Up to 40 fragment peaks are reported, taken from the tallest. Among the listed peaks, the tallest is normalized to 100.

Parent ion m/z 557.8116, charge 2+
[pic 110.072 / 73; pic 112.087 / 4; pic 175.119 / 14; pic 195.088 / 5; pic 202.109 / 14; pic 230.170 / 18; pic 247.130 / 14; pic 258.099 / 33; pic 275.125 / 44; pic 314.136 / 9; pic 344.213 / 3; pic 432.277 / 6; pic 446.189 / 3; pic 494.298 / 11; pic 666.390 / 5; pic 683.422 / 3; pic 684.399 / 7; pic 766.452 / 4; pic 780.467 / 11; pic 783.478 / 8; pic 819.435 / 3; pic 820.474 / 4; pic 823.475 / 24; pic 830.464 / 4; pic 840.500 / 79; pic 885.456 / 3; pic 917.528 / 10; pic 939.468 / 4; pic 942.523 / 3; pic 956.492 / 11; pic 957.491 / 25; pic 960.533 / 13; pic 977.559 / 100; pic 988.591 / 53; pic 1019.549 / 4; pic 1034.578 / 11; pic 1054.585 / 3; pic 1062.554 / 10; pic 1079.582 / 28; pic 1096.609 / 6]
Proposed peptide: HHGGGHK[TMT6plex]R (0.99)
PTMs: a TMT 6/10/11-plex tag on K7
Chemical formula: C44[13C]4H76N19[15N]O11
Intensity explained: 60%
Bond coverage: 6 of 7
Protein: Large ribosomal subunit protein uL2 (rplB, P60431)
Taxon: Staphylococcus aureus
Measured neutral mass: 1113.609 Da
What each peak is:
[pic 110.072 / 73 (H immonium); pic 112.087 / 4 (R-NH3 immonium); pic 175.119 / 14 (y1); pic 195.088 / 5 (b4²⁺); pic 202.109 / 14 (none); pic 230.170 / 18 (tag ion); pic 247.130 / 14 (a2); pic 258.099 / 33 (none); pic 275.125 / 44 (b2); pic 314.136 / 9 (b3-H2O); pic 344.213 / 3 (none); pic 432.277 / 6 (none); pic 446.189 / 3 (b5); pic 494.298 / 11 (none); pic 666.390 / 5 (none); pic 683.422 / 3 (none); pic 684.399 / 7 (none); pic 766.452 / 4 (y5-NH3); pic 780.467 / 11 (none); pic 783.478 / 8 (y5); pic 819.435 / 3 (none); pic 820.474 / 4 (none); pic 823.475 / 24 (y6-NH3); pic 830.464 / 4 (none); pic 840.500 / 79 (y6); pic 885.456 / 3 (none); pic 917.528 / 10 (none); pic 939.468 / 4 (none); pic 942.523 / 3 (none); pic 956.492 / 11 (none); pic 957.491 / 25 (none); pic 960.533 / 13 (y7-NH3); pic 977.559 / 100 (y7); pic 988.591 / 53 (none); pic 1019.549 / 4 (none); pic 1034.578 / 11 (none); pic 1054.585 / 3 (none); pic 1062.554 / 10 (none); pic 1079.582 / 28 (none); pic 1096.609 / 6 (none)]

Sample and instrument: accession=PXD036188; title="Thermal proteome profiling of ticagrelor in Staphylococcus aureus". Species of origin: Staphylococcus aureus. Digestion protease: trypsin. Note that the instrument was Q Exactive.